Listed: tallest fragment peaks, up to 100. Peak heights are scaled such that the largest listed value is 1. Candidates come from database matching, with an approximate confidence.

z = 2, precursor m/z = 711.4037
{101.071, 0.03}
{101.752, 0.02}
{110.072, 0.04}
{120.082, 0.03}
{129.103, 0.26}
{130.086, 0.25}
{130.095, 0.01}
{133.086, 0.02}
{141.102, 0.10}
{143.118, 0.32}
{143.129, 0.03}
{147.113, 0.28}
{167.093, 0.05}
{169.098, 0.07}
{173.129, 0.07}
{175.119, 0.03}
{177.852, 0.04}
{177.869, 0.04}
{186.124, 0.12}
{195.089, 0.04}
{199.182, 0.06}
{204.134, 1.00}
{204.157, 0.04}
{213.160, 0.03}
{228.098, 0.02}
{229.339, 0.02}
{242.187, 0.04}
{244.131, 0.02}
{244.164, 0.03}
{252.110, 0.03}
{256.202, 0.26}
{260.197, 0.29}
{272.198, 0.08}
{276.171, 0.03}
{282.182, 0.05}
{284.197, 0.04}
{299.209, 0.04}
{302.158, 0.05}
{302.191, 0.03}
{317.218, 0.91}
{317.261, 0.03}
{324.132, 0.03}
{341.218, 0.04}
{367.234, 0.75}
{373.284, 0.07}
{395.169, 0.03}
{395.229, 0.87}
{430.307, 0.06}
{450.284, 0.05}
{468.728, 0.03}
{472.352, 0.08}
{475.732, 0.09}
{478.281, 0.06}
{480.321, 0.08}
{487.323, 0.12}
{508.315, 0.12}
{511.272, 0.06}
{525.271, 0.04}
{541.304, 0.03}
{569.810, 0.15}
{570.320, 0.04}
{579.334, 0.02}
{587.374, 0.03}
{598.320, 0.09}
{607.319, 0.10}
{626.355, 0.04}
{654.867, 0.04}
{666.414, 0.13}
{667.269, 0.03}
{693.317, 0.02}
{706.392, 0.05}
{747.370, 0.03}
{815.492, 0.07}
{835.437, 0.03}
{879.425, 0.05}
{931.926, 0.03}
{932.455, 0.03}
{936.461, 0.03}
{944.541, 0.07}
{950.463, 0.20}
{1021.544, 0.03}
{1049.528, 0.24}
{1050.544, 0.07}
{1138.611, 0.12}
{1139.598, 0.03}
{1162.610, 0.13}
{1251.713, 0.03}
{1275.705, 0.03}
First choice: [+57.0215]-LLGHEVEDVIIK, 70% / LLGH[+57.0215]EVEDVIIK, 5%
Ion assignments for the first candidate:
110.072 → immonium H
129.103 → y1-H2O
130.086 → y1-NH3
143.118 → a1
147.113 → y1
242.187 → y2-H2O
256.202 → a2
260.197 → y2
284.197 → b2
324.132 → int. GHE
341.218 → b3
373.284 → y3
450.284 → a4
472.352 → y4
475.732 → b8^2+
478.281 → b4
525.271 → b9^2+
541.304 → y9^2+
569.810 → y10^2+
587.374 → y5
607.319 → b5
626.355 → y11^2+
706.392 → b6
815.492 → y7
835.437 → b7
932.455 → b8-H2O
944.541 → y8
950.463 → b8
1049.528 → b9
1138.611 → y10
1162.610 → b10
1251.713 → y11
1275.705 → b11

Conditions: Sample: Homo sapiens. Sample details: material: CD4+ T helper cells (TH0 culture); treatment: UV crosslinking; extract: oligo-dT RNA interactome capture eluate, RNase treated. Proteolytic enzyme: trypsin. The instrument was Q Exactive HF, and the fragmentation method was HCD.